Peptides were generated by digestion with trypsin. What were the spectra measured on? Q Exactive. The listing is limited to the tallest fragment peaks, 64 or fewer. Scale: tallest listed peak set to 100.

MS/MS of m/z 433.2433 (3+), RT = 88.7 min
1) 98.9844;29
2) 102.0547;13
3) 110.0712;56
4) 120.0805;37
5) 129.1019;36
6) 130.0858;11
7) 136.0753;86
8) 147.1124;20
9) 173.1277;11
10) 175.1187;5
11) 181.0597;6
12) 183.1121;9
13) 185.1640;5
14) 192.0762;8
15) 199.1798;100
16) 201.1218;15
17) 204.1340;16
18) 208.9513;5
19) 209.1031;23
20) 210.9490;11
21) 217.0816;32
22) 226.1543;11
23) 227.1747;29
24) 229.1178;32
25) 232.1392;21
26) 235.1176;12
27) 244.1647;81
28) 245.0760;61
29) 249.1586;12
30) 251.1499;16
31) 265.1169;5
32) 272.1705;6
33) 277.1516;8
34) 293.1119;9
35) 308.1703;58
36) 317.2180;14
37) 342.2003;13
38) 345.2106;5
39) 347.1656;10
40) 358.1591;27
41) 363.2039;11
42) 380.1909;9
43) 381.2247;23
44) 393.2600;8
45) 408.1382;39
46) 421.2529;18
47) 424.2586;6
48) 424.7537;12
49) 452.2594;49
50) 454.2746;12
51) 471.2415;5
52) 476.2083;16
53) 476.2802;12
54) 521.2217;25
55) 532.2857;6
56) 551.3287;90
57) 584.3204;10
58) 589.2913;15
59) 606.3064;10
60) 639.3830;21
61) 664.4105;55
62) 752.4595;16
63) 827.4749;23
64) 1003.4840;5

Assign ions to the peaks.
147.11: y1
244.16: y2
381.22: y3
452.26: y4
551.33: y5
664.41: y6
827.47: y7
227.17: b2
342.20: b3
471.24: b4
129.10: y1-H2O
130.09: y1-NH3
226.15: y2-H2O
199.18: a2
201.12: internal-LD-CO
209.10: internal-AH
217.08: internal-DE-CO
229.12: internal-LD
235.12: internal-HP
245.08: internal-DE
249.16: internal-YL-CO
265.12: internal-EY-CO
277.15: internal-YL
293.11: internal-EY
308.17: internal-VAH
358.16: internal-LDE
408.14: internal-DEY
421.25: internal-LVAH
521.22: internal-LDEY
102.05: E immonium
110.07: H immonium
136.08: Y immonium

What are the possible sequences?
  ILDEYLVAHPK [99%]

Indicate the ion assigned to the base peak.
Ion: a2. m/z: 199.1798. Corresponds to the first 2 residues (IL), charge 1+, minus CO.

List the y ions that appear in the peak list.
y1, y2, y3, y4, y5, y6 and y7.

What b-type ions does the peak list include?
b2, b3 and b4.